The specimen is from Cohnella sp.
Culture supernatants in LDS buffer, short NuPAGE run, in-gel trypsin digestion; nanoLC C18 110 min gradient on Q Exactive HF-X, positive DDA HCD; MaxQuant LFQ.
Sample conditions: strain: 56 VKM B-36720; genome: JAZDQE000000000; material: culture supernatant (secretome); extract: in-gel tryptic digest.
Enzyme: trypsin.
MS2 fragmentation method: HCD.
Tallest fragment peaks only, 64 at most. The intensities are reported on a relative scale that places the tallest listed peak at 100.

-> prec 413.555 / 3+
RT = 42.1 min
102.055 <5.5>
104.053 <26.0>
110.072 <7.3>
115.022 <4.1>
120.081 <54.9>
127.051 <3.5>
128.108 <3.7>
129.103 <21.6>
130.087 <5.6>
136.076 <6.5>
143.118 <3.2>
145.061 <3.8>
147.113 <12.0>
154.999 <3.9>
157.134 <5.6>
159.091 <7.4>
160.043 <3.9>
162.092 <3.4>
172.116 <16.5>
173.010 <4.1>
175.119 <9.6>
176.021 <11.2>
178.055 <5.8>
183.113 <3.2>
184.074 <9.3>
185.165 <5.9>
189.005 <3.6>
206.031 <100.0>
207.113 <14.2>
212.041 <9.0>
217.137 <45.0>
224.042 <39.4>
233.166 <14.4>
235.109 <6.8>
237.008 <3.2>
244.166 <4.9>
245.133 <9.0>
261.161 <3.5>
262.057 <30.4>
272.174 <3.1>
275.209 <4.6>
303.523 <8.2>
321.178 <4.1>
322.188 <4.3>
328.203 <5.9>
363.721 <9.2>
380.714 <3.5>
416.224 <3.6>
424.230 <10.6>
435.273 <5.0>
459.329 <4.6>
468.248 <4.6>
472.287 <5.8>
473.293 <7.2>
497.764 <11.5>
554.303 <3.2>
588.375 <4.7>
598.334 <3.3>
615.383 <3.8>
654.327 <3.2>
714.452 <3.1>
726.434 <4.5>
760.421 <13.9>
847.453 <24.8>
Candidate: MLFSGDEALKK
Posterior probability: 0.99
Modifications: none
Molecular formula: C55H91N13O17S
Explained intensity: 38%
Cleavages seen: 8 of 10
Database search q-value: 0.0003
Observed mass: 1237.643 Da
Residues whose order the peaks leave open: G5-D6, A8-L9
Assigned peaks: E immonium = 102.06, M immonium = 104.05, F immonium = 120.08, y1-H2O = 129.10, y1-NH3 = 130.09, y1 = 147.11, a2 = 217.14, b2 = 245.13, y2 = 275.21, y7++ = 380.71, y8++ = 424.23, y4 = 459.33, y9++ = 497.76, y10++ = 554.30, y5 = 588.38, y7 = 760.42, y8 = 847.45